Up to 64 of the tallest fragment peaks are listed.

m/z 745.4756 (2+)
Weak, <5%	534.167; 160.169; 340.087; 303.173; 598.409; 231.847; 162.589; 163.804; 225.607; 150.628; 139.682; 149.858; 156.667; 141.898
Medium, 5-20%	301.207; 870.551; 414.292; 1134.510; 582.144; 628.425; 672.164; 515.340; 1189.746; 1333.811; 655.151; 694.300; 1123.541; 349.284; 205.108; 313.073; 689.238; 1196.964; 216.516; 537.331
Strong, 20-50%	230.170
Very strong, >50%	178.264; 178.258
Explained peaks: y8 at 1189.746, b1 at 301.207, b2 at 414.292, b3 at 515.340, b4 at 628.425, b6 at 870.551, tag ion at 230.170
Top candidate: [+229.1629]-AITILEMIK[+229.1629]
Est. probability: 0.90
Modified residues: a TMT 6/10/11-plex tag on the N-terminus and a TMT 6/10/11-plex tag on K9 | Formula: C63[13C]8H126N12[15N]2O17S | Precursor error: +0.8 ppm | Bonds covered: 5 of 8 | Observed mass: 1488.937 Da | Order taken from the database: L5-E6, M7-K9

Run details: Taxonomy: Cricetulus griseus. Recorded for this sample: tmt channels: CHO-K1-IgG cells, CHL-YN-IgG cells, lung tissue (triplicates); fraction: 23. Protein digestion was performed with trypsin. Fragmentation was carried out by HCD, with Orbitrap Fusion Lumos as the instrument.